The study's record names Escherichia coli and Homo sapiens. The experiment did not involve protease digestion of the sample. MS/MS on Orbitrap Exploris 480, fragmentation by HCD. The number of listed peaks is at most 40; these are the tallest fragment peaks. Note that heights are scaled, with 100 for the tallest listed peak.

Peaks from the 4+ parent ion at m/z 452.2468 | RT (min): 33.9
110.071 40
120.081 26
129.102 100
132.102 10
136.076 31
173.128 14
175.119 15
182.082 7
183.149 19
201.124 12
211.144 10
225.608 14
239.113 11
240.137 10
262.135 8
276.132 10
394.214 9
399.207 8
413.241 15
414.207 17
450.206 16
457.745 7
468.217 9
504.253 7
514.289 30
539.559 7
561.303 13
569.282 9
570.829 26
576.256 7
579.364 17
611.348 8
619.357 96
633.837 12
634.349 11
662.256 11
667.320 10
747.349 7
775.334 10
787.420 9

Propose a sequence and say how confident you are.
1. HTQTTPLIEYYRKR [99%]

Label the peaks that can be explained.
imm(H) at 110.071; imm(Y) at 136.076; y1+ at 175.119; internal-PL-CO at 183.149; internal-PL at 211.144; b4-H2O++ at 225.608; b2+ at 239.113; b5-H2O++ at 276.132; y9+++ at 413.241; b4-H2O+ at 450.206; y6++ at 457.745; b4+ at 468.217; y7++ at 514.289; y8++ at 570.829; y9++ at 619.357

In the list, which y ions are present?
y1, y6, y7, y8 and y9.

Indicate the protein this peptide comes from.
Adenylate kinase 2, mitochondrial (AK2, P54819, Homo sapiens), residues 191 to 204.